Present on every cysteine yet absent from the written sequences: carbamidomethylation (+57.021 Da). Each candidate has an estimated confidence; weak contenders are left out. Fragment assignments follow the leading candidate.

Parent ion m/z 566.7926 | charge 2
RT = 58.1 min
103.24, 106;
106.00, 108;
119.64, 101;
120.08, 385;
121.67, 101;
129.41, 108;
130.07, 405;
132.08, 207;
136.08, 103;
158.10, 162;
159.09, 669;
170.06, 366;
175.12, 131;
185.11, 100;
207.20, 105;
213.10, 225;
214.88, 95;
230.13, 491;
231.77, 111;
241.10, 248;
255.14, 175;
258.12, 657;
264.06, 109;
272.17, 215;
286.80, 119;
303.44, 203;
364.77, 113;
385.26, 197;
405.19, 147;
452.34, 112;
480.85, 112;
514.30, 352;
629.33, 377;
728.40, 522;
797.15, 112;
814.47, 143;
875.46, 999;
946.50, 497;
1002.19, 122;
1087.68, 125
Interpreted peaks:
120.08,imm. F
159.09,imm. W
175.12,y1
230.13,a2
255.14,y2-NH3
258.12,b2
272.17,y2
385.26,y3
405.19,b3
514.30,y4
629.33,y5
728.40,y6
875.46,y7
946.50,y8
Possible identities:
  WAFVDEIPR - confident
Modified residues: none; Formula: C54H77N13O14; Theoretical neutral mass: 1131.5713 Da; Error: -0.6 ppm; Share of listed intensity explained: 60%; Bond coverage: 8 of 8; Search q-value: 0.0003; Protein match: Long-chain-fatty-acid--CoA ligase FadD13 (fadD14, O53406); Species: Mycobacterium tuberculosis; Observed mass: 1131.571 Da; Order taken from the database: none

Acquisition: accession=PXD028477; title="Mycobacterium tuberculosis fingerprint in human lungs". Species in the dataset: Homo sapiens and Mycobacterium tuberculosis H37Rv. Sample details: material: exhaled breath condensate; extract: total protein, trypsin digest. Digestion of the proteins employed trypsin. MS used: Q Exactive HF-X.